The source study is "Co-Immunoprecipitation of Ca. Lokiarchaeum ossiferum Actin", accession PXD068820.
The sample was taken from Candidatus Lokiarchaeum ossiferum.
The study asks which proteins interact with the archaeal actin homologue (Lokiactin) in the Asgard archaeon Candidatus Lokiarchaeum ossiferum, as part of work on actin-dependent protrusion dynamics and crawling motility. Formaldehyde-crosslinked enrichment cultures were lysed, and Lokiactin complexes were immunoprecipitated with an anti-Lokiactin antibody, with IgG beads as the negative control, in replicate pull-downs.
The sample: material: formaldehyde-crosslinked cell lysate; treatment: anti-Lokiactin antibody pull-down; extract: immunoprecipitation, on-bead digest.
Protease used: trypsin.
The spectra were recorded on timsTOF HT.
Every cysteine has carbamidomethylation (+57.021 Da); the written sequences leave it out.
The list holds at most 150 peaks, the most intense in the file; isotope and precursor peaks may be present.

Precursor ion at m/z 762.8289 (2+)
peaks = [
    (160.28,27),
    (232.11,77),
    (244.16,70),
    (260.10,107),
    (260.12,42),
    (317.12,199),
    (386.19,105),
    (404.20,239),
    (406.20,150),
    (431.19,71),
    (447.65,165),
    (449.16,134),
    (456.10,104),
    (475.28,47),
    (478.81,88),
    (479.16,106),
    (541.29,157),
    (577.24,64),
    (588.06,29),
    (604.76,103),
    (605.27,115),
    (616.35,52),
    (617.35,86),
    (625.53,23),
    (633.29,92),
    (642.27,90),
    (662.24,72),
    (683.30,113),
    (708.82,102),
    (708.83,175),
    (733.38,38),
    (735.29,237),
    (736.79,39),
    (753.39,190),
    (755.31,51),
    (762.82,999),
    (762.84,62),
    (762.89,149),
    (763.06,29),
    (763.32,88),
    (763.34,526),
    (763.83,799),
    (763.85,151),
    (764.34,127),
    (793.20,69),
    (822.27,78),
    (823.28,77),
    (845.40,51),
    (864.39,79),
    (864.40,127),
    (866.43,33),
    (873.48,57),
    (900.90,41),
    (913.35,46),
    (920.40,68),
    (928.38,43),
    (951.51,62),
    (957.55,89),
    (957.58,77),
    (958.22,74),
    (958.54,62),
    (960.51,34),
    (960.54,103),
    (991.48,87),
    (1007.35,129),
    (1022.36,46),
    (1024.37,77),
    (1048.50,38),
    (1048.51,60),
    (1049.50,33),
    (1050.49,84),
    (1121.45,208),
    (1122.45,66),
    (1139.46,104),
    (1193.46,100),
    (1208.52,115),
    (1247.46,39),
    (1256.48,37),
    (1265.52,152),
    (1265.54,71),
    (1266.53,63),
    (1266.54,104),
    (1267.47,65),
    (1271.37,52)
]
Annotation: 404.20 y3 +CPK; 616.35 y5 +IV; 991.48 y8 +QCS; 1048.50 y9 +G; 1208.52 y10 +C; 604.76 y10 2+; 1265.54 y11 +G; 260.10 b2 +CV; 317.12 b3 +G; 662.24 b6 +CGQ; 822.27 b7 +C; 1121.45 b10 +SIV; 386.19 y3-H2O; 845.40 y7-H2O; 823.28 b7 13C; 1122.45 b10 13C; 1266.54 y11 13C
Assignment: CVGCGQCSIVCPK
How sure: firm
Modified residues: only the fixed ones
Formula: C59H101N19O20S4
Theoretical neutral mass: 1523.6353 Da
Intensity explained: 19%
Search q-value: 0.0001
Protein match: NAD(P)H-quinone oxidoreductase subunit I, chloroplastic (NEF87_000190, A0ABY6HK54)
Location: 35-47
Species: Candidatus Lokiarchaeum